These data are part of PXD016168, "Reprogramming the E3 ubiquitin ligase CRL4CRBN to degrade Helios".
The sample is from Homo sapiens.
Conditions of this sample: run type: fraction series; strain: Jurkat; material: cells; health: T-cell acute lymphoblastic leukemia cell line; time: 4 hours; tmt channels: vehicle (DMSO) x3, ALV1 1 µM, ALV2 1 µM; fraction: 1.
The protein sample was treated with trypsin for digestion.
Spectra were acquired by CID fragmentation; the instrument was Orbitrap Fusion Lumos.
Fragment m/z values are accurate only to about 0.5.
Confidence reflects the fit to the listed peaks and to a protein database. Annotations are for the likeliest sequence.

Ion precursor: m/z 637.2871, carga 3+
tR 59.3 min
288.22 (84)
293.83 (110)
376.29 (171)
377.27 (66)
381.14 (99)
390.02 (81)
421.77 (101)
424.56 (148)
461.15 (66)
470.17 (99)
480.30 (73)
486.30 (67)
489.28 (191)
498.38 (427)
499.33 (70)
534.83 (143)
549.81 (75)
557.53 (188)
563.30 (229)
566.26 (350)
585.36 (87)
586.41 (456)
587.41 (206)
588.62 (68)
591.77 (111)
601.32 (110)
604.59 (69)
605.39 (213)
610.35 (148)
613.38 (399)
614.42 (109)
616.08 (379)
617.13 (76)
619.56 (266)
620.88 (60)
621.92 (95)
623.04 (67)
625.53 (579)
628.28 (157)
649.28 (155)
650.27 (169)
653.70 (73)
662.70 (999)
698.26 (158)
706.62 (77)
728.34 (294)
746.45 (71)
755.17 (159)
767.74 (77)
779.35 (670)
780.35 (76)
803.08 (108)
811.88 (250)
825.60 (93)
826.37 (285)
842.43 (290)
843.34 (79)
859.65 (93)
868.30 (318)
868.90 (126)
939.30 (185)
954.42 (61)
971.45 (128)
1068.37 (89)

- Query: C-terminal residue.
  R, arginine.

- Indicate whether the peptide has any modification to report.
  Yes. Modification list: a TMT 6/10/11-plex tag on the N-terminus and carbamidomethylation on C6.

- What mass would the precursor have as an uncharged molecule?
  A neutral mass of 1908.839 Da follows from (m/z − 1.00728) × 3.

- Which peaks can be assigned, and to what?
  779.35 b5, 498.38 y4, 613.38 y5, 566.26 y9²⁺, 868.30 b13²⁺, 728.34 y6, 842.43 y7, 811.88 b12²⁺, 563.30 b3, 939.30 b6, 650.27 b4, 649.28 b9²⁺, 534.83 b7²⁺, 971.45 y8, 591.77 b8²⁺, 614.42 y5 iso1, 421.77 y7²⁺, 621.92 y10-H2O²⁺, 1068.37 b7, 288.22 y2, 843.34 y7 iso1, 780.35 b5 iso1, 480.30 y4-H2O, 746.45 b11-H2O²⁺, 499.33 y4 iso1, 486.30 y8²⁺, 954.42 y8-NH3

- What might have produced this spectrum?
    (tmt)-SDMSEC(cam)ENDDPLLR, probability 0.99

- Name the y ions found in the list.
  y2, y4, y5, y6, y7, y8 and y9.